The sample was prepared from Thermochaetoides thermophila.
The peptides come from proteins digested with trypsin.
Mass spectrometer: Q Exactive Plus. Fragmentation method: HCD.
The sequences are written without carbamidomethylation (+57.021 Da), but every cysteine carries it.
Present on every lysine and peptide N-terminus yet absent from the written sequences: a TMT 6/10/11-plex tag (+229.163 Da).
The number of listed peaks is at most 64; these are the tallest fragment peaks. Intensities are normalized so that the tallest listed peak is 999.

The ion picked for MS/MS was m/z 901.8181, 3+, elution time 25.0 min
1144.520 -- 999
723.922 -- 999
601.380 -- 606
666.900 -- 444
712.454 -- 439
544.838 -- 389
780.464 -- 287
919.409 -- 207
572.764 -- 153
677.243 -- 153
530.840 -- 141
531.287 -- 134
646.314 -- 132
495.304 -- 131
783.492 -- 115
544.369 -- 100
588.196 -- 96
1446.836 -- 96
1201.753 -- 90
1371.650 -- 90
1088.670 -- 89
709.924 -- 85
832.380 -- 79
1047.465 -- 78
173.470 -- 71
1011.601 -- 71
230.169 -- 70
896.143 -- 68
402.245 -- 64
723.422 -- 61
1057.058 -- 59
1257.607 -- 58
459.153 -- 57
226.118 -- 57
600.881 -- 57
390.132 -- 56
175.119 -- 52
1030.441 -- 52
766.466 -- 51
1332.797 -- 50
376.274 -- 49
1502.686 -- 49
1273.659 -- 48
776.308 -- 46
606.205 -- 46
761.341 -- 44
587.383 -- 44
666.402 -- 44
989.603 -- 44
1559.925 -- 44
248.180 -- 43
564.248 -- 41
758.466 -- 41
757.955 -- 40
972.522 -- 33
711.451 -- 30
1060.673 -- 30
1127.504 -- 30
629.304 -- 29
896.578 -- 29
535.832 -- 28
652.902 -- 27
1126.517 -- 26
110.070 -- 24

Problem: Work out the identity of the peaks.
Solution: y1 +R 175.119, y4 +GGL 402.245, y5 +E 531.287, y6 +D 646.314, y7 +D 761.341, y8 +A 832.380, y9 +S 919.409, y10 +Q 1047.465, y11 +P 1144.520, y11(2+) 572.764, y12 +L 1257.607, y12(2+) 629.304, y13 +N 1371.650, y14 +M 1502.686, b5 989.603, b5(2+) 495.304, b6 +V 1088.670, b6(2+) 544.838, b7 +I 1201.753, b7(2+) 601.380, b8 +M 1332.797, b8(2+) 666.900, b9 +N 1446.836, b9(2+) 723.922, b10 +L 1559.925, b10(2+) 780.464, y10-17 1030.441, y11-18 1126.517, y11-17 1127.504, y11-17(2+) 564.248, b6-18(2+) 535.832, a6 1060.673, prec-17(3+) 896.143, internal PQ 226.118, tag ion 230.169

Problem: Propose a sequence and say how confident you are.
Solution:
- EKVSSVIMNLPQSADDEGGLR (prob. 99%)